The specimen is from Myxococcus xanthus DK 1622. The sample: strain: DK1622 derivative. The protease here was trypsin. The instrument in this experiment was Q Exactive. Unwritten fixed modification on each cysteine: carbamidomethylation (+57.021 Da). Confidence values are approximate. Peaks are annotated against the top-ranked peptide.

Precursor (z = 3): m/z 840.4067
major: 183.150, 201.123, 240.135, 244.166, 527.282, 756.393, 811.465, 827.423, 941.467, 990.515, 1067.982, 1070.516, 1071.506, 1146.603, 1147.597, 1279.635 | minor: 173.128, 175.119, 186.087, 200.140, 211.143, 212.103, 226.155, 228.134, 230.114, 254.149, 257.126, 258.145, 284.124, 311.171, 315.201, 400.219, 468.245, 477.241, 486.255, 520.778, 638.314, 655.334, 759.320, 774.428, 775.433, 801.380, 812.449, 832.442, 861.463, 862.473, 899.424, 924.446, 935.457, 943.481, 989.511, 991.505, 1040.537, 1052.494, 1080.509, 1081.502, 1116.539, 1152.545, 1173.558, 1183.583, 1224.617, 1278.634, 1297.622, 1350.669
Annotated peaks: 244.166 (y2 +PK), 315.201 (y3 +A), 527.282 (y5 +PD), 655.334 (y6 +Q), 756.393 (y7 +T), 827.423 (y8 +A), 941.467 (y9 +N), 1070.516 (y10 +E), 1183.583 (y11 +L), 1297.622 (y12 +N), 201.123 (b2 +VT), 258.145 (b3 +G), 486.255 (b5 +LD), 1080.509 (b10), 226.155 (y2-H2O), 638.314 (y6-NH3), 924.446 (y9-NH3), 1052.494 (y10-H2O), 1279.635 (y12-H2O), 1350.669 (y13-H2O), 240.135 (b3-H2O), 468.245 (b5-H2O), 899.424 (b9-H2O), 173.128 (a2), 186.087 (internal AN), 200.140 (internal NL-CO), 212.103 (internal TQ-H2O), 228.134 (internal NL), 230.114 (internal TQ), 257.126 (internal AAN), 284.124 (internal PDA)
Interpretation: VTGLDVNMSYAANLENATQPDAPK
Conf.: 0.99
PTMs: none
Formula: C107H171N29O39S
Precursor error: -1.1 ppm
Protein match: Pyruvate dehydrogenase complex, E1 component, pyruvate dehydrogenase, beta subunit (pdhB, Q1D8Y7)
Location: 291-314
Organism: Myxococcus xanthus
Measured neutral mass: 2518.198 Da
Residues whose order the peaks leave open: V1-T2, L4-D5, V6-Y10, P20-D21, P23-K24